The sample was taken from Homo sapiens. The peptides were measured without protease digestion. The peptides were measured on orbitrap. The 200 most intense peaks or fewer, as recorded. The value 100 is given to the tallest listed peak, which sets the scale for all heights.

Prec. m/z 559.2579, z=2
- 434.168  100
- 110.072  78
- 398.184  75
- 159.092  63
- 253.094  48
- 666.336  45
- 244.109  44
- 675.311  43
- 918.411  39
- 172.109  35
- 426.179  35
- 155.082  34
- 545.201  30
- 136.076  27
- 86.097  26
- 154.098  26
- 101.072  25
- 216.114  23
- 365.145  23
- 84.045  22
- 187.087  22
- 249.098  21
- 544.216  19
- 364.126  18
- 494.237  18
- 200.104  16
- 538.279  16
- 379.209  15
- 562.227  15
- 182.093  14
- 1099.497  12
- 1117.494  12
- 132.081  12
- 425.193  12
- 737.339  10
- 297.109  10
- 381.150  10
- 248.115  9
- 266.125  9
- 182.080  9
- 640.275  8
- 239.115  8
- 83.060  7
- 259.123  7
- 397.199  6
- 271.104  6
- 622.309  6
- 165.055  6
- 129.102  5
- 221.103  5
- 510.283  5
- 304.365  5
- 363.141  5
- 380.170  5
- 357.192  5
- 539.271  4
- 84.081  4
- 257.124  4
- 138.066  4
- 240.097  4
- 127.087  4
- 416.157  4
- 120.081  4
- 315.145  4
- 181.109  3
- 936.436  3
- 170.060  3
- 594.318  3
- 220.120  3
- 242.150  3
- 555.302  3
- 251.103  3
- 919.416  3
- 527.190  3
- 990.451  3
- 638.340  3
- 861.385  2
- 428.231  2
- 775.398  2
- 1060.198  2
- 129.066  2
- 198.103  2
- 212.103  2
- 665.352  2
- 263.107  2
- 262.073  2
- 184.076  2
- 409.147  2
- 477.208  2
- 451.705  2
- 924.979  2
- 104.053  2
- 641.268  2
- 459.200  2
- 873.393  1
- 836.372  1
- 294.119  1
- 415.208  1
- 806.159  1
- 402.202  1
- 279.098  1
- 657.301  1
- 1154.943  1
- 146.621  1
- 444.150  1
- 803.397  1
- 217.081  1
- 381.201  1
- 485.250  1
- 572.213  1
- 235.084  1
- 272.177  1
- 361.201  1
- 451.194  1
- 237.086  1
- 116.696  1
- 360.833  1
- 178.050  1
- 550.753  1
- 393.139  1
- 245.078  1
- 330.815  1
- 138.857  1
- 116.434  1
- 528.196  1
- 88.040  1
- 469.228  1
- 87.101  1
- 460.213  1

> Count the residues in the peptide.
Its length is 9 residues.

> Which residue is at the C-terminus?
The residue is tyrosine (Y).

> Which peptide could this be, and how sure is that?
QAGWLQHDY, firm, 99%

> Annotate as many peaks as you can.
y3 = 434.168, imm. H = 110.072, imm. W = 159.092, int(HD) = 253.094, b6-H2O = 666.336, int(GW) = 244.109, y5 = 675.311, y7 = 918.411, a2 = 172.109, b4-NH3 = 426.179, y4-NH3 = 545.201, imm. Y = 136.076, imm. L/I = 86.097, a1 = 101.072, int(GW-CO) = 216.114, imm. Q-NH3 = 84.045, y4-H2O = 544.216, int(LQHD) = 494.237, b2 = 200.104, b5-H2O = 538.279, int(LQH) = 379.209, y4 = 562.227, b2-H2O = 182.093, b4-H2O = 425.193, y2 = 297.109, int(QHD) = 381.150, int(QH) = 266.125, y1 = 182.080, b3-H2O = 239.115, int(GWL) = 357.192, b3 = 257.124, b3-NH3 = 240.097, y3-H2O = 416.157, int(AGW) = 315.145, b8 = 936.436, int(LQ) = 242.150, y7 isotope = 919.416, y6 = 861.385, int(WLQ) = 428.231, int(AG) = 129.066, b7-H2O^2+ = 402.202, y2-H2O = 279.098, y5-H2O = 657.301, b7-H2O = 803.397, int(GWLQ) = 485.250, y7-NH3^2+ = 451.194, imm. D = 88.040, imm. L/I isotope = 87.101, b8-NH3^2+ = 460.213

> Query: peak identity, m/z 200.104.
The ion b2 gives the peak at m/z 200.104; it corresponds to the first 2 residues (QA), charge 1+.

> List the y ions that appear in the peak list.
y1, y2, y3, y4, y5, y6 and y7.

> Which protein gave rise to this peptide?
Acyl-CoA 6-desaturase (FADS2, O95864), residues 174 to 182.

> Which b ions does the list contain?
b2, b3 and b8.